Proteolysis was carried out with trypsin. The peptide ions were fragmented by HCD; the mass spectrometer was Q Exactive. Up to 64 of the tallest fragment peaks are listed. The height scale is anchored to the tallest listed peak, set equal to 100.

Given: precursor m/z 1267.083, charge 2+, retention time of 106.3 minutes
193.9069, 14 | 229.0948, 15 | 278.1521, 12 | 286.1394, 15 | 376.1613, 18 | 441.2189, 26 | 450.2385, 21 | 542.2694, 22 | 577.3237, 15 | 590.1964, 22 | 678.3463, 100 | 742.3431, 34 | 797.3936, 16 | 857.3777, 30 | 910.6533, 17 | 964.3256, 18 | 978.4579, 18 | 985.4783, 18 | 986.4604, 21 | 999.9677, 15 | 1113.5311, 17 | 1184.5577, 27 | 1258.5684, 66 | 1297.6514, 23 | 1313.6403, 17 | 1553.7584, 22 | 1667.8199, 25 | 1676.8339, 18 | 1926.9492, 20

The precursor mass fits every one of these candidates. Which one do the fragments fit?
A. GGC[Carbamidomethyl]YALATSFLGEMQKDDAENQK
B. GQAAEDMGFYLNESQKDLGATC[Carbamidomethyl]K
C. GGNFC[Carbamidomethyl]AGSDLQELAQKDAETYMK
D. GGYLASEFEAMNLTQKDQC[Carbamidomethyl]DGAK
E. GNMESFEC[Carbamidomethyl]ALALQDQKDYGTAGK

Candidate C. Ion matches (b and y): 0 for A, 0 for B, 13 for C, 0 for D and 0 for E.

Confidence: 99%
Peak annotations: b3 = 229.0948; y2 = 278.1521; b4 = 376.1613; y3 = 441.2189; y4 = 542.2694; b6-NH3 = 590.1964; y6 = 742.3431; y7 = 857.3777; y8 = 985.4783; y9 = 1113.5311; y10 = 1184.5577; precursor-NH3^2+ = 1258.5684; y11 = 1297.6514; y14 = 1667.8199; y17 = 1926.9492